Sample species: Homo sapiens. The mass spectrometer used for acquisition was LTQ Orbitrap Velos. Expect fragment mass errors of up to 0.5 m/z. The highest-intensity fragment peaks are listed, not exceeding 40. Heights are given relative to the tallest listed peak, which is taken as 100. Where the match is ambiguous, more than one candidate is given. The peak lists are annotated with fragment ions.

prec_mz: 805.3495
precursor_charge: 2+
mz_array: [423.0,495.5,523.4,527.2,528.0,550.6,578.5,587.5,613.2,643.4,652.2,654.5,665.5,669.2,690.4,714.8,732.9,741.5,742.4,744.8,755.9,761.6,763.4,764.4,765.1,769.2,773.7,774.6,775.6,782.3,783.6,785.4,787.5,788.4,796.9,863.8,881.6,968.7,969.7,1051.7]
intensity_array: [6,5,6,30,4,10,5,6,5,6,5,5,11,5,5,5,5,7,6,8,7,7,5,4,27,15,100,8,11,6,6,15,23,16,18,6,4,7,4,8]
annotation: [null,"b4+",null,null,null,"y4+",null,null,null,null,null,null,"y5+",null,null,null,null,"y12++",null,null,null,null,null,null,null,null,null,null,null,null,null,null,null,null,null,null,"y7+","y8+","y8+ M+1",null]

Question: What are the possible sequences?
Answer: KDNHM[Oxidation]STDDLFDR (prob. 99%)

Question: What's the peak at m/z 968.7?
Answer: m/z: 968.7 | Ion: y8+ | Description: the last 8 residues (STDDLFDR), charge 1+

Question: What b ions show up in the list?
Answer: b4.

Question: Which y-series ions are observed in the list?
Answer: y4, y5, y7, y8 and y12.